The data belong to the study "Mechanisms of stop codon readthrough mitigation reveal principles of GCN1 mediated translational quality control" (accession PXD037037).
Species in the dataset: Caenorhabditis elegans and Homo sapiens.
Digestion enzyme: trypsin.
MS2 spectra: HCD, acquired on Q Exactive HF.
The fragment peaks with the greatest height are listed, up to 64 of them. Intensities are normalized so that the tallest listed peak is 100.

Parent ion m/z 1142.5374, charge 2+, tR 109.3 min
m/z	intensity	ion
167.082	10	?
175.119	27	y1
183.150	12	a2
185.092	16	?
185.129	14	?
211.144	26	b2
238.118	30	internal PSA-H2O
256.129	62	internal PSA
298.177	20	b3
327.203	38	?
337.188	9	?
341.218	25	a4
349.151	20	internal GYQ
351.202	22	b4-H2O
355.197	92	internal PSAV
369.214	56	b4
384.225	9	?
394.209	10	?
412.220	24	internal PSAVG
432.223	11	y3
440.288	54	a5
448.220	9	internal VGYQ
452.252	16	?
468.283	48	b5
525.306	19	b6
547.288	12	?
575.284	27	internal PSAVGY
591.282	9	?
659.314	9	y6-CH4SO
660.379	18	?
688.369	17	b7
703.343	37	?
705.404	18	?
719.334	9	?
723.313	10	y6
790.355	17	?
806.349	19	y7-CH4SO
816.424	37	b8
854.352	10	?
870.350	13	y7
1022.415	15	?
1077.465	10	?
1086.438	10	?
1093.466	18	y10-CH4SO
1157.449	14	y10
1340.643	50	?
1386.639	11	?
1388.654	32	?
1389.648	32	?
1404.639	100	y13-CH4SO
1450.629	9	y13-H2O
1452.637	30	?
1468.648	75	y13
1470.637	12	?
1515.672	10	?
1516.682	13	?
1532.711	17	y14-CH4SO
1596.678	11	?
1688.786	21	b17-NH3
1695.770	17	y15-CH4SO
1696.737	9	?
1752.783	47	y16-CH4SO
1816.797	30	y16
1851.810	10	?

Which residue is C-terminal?
The residue is arginine (R).

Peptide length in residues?
21 residues in total.

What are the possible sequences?
IPSAVGYQPTLATDM[Oxidation]GSM[Oxidation]QER
Probability: 0.99
Could also be: n/a

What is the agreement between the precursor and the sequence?
The computed m/z is 1142.5328; the error is therefore +4.0 ppm.

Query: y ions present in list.
y1, y3, y6, y7, y10, y13 and y16.

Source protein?
ATP synthase subunit beta, mitochondrial (atp-2, P46561, Caenorhabditis elegans), residues 334 to 354.

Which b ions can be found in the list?
b2, b3, b4, b5, b6, b7 and b8.